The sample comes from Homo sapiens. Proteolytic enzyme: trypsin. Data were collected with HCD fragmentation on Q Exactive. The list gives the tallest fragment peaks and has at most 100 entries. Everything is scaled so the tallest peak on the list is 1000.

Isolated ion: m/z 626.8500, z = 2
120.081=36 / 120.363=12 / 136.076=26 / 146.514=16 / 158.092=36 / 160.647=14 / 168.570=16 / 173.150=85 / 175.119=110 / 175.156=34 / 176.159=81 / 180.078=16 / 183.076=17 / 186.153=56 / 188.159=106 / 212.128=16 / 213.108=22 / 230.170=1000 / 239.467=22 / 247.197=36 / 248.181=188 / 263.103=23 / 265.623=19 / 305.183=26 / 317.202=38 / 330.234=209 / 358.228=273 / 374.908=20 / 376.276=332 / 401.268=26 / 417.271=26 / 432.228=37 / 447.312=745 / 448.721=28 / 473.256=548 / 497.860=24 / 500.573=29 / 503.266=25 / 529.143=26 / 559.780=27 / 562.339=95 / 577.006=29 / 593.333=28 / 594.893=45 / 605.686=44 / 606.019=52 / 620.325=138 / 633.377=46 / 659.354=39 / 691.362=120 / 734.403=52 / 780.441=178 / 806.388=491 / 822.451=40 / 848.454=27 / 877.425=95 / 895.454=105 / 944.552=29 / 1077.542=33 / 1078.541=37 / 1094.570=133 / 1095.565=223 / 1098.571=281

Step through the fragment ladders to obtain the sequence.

Precursor neutral mass is 1251.685 Da (m/z 626.8500, charge state 2+).

The y series goes from the C-terminus, and its starting value is water plus a proton (19.018):
y1 376.276: +357.258 = K(+229.16)
y2 447.312: +71.036 = A
y3 562.339: +115.027 = D
y4 633.377: +71.038 = A
y5 780.441: +147.064 = F
Final y -> MH+: 472.25 = a gap that could be D + Q, or E + N, or G + W, after taking off the terminal +229.16

Reading from the N-terminal end, the b series starts at a proton (1.007):
b1 358.228: +357.221 = Q with the terminal +229.16
b2 473.256: +115.028 = D
b3 620.325: +147.069 = F
b4 691.362: +71.037 = A
b5 806.388: +115.026 = D
b6 877.425: +71.037 = A
From the final b ion to the full peptide (MH+, water subtracted): 357.26 = K(+229.16)

The peptide [TMT6plex]-QDFADAK[TMT6plex] is the match, with a theoretical mass of 1251.686 Da.

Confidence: 0.99
Fragment assignments:
y1	376.28
y2	447.31
y3	562.34
y4	633.38
y5	780.44
b1	358.23
b2	473.26
b3	620.33
b4	691.36
b5	806.39
b6	877.43
a1	330.23
int(DF)	263.10
imm F	120.08
tag ion	230.17